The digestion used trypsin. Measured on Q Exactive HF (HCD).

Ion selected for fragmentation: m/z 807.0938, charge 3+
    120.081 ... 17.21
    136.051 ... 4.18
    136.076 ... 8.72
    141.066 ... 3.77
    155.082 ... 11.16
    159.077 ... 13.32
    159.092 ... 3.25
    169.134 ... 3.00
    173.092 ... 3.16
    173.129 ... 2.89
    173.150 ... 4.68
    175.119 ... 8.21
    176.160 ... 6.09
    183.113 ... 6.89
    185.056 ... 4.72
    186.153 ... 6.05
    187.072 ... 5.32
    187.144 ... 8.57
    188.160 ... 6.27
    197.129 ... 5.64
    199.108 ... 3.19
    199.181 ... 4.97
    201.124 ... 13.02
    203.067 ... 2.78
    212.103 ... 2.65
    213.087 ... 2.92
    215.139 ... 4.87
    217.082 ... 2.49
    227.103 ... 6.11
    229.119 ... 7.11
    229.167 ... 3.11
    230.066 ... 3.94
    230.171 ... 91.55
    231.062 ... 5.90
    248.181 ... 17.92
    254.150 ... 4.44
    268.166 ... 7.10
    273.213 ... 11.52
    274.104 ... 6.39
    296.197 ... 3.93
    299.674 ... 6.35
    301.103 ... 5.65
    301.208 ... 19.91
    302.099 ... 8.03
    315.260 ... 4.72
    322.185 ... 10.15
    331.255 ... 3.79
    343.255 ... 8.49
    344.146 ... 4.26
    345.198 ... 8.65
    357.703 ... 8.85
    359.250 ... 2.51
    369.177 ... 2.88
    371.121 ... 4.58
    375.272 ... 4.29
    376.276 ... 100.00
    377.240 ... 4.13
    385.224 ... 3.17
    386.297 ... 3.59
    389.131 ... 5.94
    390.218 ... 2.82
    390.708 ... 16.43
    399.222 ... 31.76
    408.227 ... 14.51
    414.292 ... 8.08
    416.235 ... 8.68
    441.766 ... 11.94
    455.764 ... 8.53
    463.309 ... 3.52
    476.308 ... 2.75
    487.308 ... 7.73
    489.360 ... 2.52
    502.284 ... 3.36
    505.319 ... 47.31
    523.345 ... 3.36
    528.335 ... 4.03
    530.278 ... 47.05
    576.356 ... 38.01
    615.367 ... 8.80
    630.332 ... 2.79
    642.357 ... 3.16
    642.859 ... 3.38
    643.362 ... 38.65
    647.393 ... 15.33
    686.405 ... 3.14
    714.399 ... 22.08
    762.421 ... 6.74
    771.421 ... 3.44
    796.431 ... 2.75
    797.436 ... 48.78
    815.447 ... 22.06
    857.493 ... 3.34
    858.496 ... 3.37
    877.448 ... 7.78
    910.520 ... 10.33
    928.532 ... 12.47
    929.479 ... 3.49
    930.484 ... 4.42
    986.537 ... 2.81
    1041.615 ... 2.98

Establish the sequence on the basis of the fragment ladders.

A precursor at m/z 807.0938 with charge 3+ means a neutral mass of 2418.260 Da.

We read the y series from the C-terminus, starting from water plus a proton (19.018):
y1 376.276: +357.258 = K(+229.16)
y2 505.319: +129.043 = E
y3 576.356: +71.037 = A
y4 647.393: +71.037 = A
y5 762.421: +115.028 = D
y6 877.448: +115.027 = D
What is left from the last y ion to MH+: 1541.82 = a stretch of undetermined residues

Reading from the N-terminal end, the b series starts at a proton (1.007):
b1 345.198: +344.191 = D with the terminal +229.16
b2 416.235: +71.037 = A
b3 530.278: +114.043 = N
b4 643.362: +113.084 = L/I
b5 714.399: +71.037 = A
b6 815.447: +101.048 = T
b7 928.532: +113.085 = L/I
b8 1041.615: +113.083 = L/I

b 1041.615 plus y 877.448 differs from the neutral mass plus two protons by 501.21 = a stretch of undetermined residues

Sequence with mass gaps: [TMT6plex]-DANLATLL(501.21 Da)DDAAEK[TMT6plex]. L = Leu or Ile.

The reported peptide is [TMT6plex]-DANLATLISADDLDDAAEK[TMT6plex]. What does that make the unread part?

- SADDL: calculated 501.207, observed 501.21
Whole peptide: calculated 2418.253 Da, measured 2418.260.

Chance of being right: 0.99
Ion assignments: int(SA-H2O) at 141.066; int(AT-H2O) at 155.082; int(SA) at 159.077; int(AT) at 173.092; int(IS-CO) at 173.129; int(IS-H2O) at 183.113; int(AD) at 187.072; int(TL-CO) at 187.144; int(TL-H2O) at 197.129; int(IS) at 201.124; int(DD-CO) at 203.067; int(TL) at 215.139; int(DL) at 229.119; cleaved tag at 230.171; int(DD) at 231.062; int(SAD) at 274.104; int(ADD) at 302.099; int(DDL) at 344.146; b(1) at 345.198; y(1)-NH3 at 359.250; y(1) at 376.276; int(SADD) at 389.131; b(2) at 416.235; y(2)-H2O at 487.308; a(3) at 502.284; y(2) at 505.319; b(3) at 530.278; y(3) at 576.356; a(4) at 615.367; b(4) at 643.362; y(4) at 647.393; a(5) at 686.405; b(5) at 714.399; y(5) at 762.421; b(6)-H2O at 797.436; b(6) at 815.447; y(6) at 877.448; b(7)-H2O at 910.520; b(7) at 928.532; b(8) at 1041.615